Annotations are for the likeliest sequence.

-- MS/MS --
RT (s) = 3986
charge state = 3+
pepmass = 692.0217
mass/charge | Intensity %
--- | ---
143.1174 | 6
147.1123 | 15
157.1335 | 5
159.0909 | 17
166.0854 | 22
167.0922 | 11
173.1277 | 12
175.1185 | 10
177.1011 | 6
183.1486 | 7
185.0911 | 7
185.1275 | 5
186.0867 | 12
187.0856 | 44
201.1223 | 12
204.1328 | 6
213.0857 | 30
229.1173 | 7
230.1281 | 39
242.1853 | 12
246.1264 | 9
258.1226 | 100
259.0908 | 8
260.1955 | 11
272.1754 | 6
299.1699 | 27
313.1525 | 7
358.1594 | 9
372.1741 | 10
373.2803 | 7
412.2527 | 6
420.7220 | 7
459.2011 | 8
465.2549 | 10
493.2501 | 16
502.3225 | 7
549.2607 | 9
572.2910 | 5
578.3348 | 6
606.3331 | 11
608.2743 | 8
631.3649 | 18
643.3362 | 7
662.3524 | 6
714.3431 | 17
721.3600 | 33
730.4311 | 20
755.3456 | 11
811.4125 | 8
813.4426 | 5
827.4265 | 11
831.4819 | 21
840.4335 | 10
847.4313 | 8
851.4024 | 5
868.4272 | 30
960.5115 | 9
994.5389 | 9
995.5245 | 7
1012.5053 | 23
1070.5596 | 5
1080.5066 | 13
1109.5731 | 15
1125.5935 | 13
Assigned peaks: none made
Peptide: unidentified
Observed mass: 2073.043 Da

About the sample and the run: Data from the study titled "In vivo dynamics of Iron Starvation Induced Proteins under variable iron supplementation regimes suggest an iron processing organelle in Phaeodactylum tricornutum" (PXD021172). Derived from Phaeodactylum tricornutum. Conditions of this sample: material: cells. The sample was digested using trypsin. Instrument of acquisition: Q Exactive Plus.